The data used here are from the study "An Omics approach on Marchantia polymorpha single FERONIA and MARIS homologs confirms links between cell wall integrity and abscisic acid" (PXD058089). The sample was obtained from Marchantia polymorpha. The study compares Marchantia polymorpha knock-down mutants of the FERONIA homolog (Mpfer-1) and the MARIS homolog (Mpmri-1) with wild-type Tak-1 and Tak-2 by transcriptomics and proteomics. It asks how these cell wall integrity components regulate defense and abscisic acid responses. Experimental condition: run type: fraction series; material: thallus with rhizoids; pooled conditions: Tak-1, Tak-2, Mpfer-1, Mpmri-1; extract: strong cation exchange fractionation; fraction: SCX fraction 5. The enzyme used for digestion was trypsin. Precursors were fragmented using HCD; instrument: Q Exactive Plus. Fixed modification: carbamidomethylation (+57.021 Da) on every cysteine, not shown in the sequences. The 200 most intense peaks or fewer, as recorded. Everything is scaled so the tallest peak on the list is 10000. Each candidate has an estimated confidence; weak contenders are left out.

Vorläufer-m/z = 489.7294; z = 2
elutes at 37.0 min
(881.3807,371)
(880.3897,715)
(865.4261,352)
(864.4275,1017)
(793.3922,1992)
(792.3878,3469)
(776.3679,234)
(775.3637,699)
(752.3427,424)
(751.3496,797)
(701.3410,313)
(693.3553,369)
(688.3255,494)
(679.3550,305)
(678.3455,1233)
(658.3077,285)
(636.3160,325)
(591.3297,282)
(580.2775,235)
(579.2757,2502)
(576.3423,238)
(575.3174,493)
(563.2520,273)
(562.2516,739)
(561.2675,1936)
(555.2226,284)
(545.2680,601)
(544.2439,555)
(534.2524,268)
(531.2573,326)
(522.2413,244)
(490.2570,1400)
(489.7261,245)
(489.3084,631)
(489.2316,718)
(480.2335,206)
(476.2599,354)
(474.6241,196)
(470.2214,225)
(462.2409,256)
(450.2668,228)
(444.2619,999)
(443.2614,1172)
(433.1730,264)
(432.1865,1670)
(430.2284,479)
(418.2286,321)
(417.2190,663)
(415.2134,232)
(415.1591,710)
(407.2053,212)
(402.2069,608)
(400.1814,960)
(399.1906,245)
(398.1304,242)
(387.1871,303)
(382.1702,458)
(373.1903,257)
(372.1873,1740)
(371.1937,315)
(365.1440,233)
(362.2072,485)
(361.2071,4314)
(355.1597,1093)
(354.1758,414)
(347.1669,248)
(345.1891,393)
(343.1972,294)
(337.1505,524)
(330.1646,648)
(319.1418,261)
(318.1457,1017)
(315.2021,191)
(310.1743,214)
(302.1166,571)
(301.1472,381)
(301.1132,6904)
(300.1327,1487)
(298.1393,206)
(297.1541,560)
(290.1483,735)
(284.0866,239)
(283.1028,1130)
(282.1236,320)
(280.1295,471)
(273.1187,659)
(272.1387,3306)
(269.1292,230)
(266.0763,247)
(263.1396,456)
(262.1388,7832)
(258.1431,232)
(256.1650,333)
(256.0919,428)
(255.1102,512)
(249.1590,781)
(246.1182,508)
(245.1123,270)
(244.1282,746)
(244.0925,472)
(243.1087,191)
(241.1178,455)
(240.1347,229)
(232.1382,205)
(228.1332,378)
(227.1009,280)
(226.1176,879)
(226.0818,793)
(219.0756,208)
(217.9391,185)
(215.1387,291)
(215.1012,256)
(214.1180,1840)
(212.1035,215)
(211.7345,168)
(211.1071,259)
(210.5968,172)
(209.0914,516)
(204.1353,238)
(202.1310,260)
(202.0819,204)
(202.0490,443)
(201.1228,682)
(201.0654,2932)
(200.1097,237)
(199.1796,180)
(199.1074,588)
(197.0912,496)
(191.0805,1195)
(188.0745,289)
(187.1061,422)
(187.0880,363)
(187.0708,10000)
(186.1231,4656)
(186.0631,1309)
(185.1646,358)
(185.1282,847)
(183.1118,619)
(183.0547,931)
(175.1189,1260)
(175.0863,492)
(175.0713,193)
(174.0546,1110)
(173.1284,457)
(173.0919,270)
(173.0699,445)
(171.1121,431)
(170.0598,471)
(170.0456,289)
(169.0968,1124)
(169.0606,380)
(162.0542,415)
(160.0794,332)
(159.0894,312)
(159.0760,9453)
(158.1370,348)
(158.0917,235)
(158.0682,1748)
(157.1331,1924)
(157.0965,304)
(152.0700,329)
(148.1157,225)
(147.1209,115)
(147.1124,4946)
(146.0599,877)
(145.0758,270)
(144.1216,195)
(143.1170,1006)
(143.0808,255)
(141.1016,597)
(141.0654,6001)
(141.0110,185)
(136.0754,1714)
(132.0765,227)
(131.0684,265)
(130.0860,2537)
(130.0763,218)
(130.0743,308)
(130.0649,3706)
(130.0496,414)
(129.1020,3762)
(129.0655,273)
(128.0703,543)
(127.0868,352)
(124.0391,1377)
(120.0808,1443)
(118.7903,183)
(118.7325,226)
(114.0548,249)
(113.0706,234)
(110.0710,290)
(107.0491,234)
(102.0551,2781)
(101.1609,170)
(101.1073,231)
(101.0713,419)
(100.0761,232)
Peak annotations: 147.1124 = y1 +K | 262.1388 = y2 +D | 361.2071 = y3 +V | 579.2757 = y4 +W(+31.99) | 678.3455 = y5 +V | 792.3878 = y6 +N | 187.0708 = b2 +GE | 301.1132 = b3 +N | 400.1814 = b4 +V | 129.1020 = y1-H2O | 130.0860 = y1-NH3 | 244.1282 = y2-H2O | 245.1123 = y2-NH3 | 343.1972 = y3-H2O | 561.2675 = y4-H2O | 562.2516 = y4-NH3 | 775.3637 = y6-NH3 | 169.0606 = b2-H2O | 283.1028 = b3-H2O | 284.0866 = b3-NH3 | 382.1702 = b4-H2O | 159.0760 = a2 | 273.1187 = a3 | 372.1873 = a4 | 489.7261 = precursor(2+) | 186.1231 = internal NV-CO | 187.1061 = internal VD-CO | 214.1180 = internal NV | 215.1012 = internal VD | 226.0818 = internal EN-H2O | 244.0925 = internal EN | 290.1483 = internal VW(+31.99)-CO | 318.1457 = internal VW(+31.99) | 432.1865 = internal NVW(+31.99) | 433.1730 = internal W(+31.99)VD | 531.2573 = internal NVW(+31.99)V | 101.1073 = immonium K | 102.0551 = immonium E | 159.0894 = immonium W | 148.1157 = y1+i | 160.0794 = a2+i | 188.0745 = b2+i | 263.1396 = y2+i | 302.1166 = b3+i | 362.2072 = y3+i | 373.1903 = a4+i | 563.2520 = y4-NH3+i | 580.2775 = y4+i | 679.3550 = y5+i | 776.3679 = y6-NH3+i | 793.3922 = y6+i
Candidate sequences:
1. GENVW(+31.99)VDK | 0.90
Mods: dioxidation on W5 | Mass error: -1.2 ppm | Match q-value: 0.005 | Neutral mass: 977.444 Da